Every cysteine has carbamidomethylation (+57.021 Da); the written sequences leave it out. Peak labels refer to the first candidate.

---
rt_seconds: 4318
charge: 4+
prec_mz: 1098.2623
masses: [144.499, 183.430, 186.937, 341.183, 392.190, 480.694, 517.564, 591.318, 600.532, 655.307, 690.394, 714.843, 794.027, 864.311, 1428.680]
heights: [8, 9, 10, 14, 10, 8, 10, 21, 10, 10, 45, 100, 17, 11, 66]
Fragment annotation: {"1428.68": "y12", "714.84": "y12^2", "341.18": "b3", "591.32": "b5", "690.39": "b6"}
ID: [Acetyl]-AQVLHVPAPFPGT[Phospho]PGPAS[Phospho]PPAFPAKDPDPPYSVETPYGYR (0.55) / other (0.45)
Neutral mass: 4389.020 Da

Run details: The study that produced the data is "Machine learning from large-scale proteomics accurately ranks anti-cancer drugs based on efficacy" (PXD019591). Species sampled: Homo sapiens. The sample: material: cancer cell line. Digestion: trypsin. Data acquired on Q Exactive Plus.